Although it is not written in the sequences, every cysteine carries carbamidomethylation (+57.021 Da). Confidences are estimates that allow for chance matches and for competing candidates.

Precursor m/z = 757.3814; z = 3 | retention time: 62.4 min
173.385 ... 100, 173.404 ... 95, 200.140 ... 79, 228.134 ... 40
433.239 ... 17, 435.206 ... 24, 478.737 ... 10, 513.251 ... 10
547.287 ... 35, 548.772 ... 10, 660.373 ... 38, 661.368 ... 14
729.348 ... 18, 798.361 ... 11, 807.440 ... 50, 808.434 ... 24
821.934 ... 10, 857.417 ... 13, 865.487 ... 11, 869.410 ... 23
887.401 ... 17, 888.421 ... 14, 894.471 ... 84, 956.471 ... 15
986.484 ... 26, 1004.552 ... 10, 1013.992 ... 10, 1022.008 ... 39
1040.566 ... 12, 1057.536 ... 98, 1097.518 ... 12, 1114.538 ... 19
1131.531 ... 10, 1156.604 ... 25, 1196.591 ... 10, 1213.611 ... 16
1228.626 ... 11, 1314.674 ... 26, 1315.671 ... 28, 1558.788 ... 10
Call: NLPDTTASGVSAVYSFLNSQAK
Confidence in the match: 0.90
Calculated monoisotopic mass: 2269.1226 Da | Mass error: -0.1 ppm | Backbone bonds with an ion: 9 of 21 | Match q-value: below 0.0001 | Protein: Bacterial extracellular solute-binding protein (FEAC_09250, A0A0D8FVB3) | Protein positions: 213-234 | Protein's organism: Ferrimicrobium acidiphilum | Observed mass: 2269.122 Da | Specificity: one end was not made by the enzyme
Annotation:
y4: 433.24
y5: 547.29
y6: 660.37
y7: 807.44
y8: 894.47
y9: 1057.54
y10: 1156.60
y12: 1314.67
y20++: 1022.01
b2: 228.13
b10: 956.47
b12: 1114.54
b13: 1213.61
b12-NH3: 1097.52
b13-NH3: 1196.59
a2: 200.14
y12 isotope: 1315.67

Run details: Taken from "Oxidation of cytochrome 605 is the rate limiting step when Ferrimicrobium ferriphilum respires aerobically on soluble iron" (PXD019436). Species sampled: Ferrimicrobium acidiphilum DSM 19497. Experimental condition: run type: fraction series; strain: DSM 19497; material: cells; fraction: basic reverse phase fraction 01. Proteolysis was carried out with trypsin. The measurements used Orbitrap Fusion as the mass spectrometer and HCD for fragmentation.